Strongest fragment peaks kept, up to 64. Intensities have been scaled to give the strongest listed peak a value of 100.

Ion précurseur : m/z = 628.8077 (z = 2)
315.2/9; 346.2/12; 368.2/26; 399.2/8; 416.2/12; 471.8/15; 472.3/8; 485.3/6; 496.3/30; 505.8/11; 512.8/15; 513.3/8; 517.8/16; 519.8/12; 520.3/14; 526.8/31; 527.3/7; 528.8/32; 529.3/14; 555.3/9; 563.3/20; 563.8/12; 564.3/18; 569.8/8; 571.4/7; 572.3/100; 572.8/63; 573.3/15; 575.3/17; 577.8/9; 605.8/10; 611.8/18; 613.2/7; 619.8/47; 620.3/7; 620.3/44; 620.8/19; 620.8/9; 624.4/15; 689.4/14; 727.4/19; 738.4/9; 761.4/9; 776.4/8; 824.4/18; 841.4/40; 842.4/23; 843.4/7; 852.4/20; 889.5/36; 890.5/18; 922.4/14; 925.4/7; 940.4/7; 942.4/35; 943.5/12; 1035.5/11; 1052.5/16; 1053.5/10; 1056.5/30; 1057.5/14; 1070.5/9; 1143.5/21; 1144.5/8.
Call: LSNTNCKKYW
Conf.: 99%
Not ruled out: nothing close
PTMs: none; Chemical formula: C56H85N15O16S; Theoretical neutral mass: 1255.6019 Da; Mass error: -0.9 ppm; Matched intensity: 57%; Bonds covered: 9 of 9; Taxon: Bos taurus; Order not shown by the fragments: none
Ion assignments:
y9^2: 572.3
prec-H2O^2: 619.8
y6: 841.4
b8: 889.5
y7: 942.4
y8^2: 528.8
b9^2: 526.8
y8: 1056.5
y3: 496.3
y2: 368.2
y6 isotope: 842.4
y9: 1143.5
y5: 727.4
b8 isotope: 890.5
y6-NH3: 824.4
b9: 1052.5
y7^2: 471.8
y4: 624.4
y8 isotope: 1057.5
y7 isotope: 943.5
b4: 416.2
b9-NH3: 1035.5
b9 isotope: 1053.5
b7: 761.4
b3: 315.2
y9 isotope: 1144.5
b4-NH3: 399.2
b5-NH3: 513.3
y7-NH3: 925.4

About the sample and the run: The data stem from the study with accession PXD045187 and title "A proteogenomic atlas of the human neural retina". The analysed material came from Homo sapiens. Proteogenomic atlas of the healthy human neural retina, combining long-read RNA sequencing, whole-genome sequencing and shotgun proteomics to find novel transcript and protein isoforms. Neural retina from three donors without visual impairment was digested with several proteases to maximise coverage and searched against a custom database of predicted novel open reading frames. Conditions of this sample: material: neural retina; clinical group: healthy (no visual impairment). The digesting enzyme was chymotrypsin. Analysis was carried out on timsTOF Pro 2. Fragment tolerance: 0.5 m/z.